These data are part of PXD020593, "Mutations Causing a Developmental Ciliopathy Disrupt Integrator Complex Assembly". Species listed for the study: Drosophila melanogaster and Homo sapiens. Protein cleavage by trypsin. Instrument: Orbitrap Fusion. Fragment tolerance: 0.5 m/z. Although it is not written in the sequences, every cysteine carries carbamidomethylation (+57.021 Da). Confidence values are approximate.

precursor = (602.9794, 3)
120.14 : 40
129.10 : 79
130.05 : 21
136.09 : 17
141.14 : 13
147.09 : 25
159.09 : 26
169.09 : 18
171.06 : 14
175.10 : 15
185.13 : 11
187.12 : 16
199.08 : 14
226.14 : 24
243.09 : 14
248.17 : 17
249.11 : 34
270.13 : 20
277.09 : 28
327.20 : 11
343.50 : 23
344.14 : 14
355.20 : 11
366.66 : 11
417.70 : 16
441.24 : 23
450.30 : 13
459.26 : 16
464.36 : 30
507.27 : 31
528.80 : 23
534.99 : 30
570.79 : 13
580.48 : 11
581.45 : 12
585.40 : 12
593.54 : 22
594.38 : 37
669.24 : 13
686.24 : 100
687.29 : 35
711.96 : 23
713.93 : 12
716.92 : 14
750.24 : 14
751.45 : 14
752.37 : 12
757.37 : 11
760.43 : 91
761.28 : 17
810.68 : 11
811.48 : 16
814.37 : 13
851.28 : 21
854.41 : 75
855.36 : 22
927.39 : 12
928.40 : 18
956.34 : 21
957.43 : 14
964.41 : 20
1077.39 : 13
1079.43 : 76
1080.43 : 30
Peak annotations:
159.09  Imm-W
169.09  b2-H2O
175.10  y1
187.12  b2
270.13  b3-H2O
344.14  y2-NH3 or y5²⁺
507.27  y13³⁺
669.24  y5-NH3
686.24  y5
687.29  y5 13C
711.96  y12²⁺
757.37  y6
760.43  y13²⁺
854.41  y7 or y15²⁺
1079.43  y9
1080.43  y9 13C
Leading candidate: VSTPTNKPQPAPNNWR (0.99)
Theoretical neutral mass: 1805.9173 Da | Bond coverage: 7 of 15 | Organism: Drosophila melanogaster | Observed mass: 1805.916 Da